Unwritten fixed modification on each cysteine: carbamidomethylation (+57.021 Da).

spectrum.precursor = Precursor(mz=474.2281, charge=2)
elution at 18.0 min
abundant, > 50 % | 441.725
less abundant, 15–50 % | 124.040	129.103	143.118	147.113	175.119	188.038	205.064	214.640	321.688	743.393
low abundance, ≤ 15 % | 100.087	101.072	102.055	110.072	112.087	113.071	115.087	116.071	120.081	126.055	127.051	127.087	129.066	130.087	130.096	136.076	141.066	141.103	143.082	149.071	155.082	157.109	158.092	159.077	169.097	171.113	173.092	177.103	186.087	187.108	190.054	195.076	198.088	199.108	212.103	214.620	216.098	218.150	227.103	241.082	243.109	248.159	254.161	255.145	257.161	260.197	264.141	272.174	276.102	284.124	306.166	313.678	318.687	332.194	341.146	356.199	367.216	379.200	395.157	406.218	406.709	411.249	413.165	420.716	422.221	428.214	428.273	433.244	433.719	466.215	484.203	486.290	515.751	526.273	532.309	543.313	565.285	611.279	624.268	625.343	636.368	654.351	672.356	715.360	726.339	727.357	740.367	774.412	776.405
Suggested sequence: GM(+15.99)AEGPEIK, 0.90
Modified residues: oxidation on M2; Chemical formula: C39H66N10O15S; Theoretical neutral mass: 946.4430 Da; Precursor mass error: -1.4 ppm; Share of listed intensity explained: 21%; Backbone bonds with an ion: 6 of 8; Source protein: Uncharacterized protein (D9Q98_006834, A0A9D4YUJ6); Protein positions: 13-21; Organism: Chlorella vulgaris
Fragment ions:
| m/z | ion |
|---|---|
| 743.393 | y7 |
| 129.103 | y1-H2O |
| 147.113 | y1 |
| 205.064 | b2 |
| 543.313 | y5 |
| 141.066 | b2-CH4SO |
| 130.087 | y1-NH3 |
| 260.197 | y2 |
| 102.055 | immonium E |
| 672.356 | y6 |
| 212.103 | b3-CH4SO |
| 276.102 | b3 |
| 486.290 | y4 |
| 341.146 | b4-CH4SO |
| 654.351 | y6-H2O |

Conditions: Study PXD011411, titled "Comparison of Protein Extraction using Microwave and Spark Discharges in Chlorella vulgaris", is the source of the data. The material is from Chlorella vulgaris. The digest was prepared with trypsin. For these measurements the instrument was Q Exactive and fragmentation was done by HCD.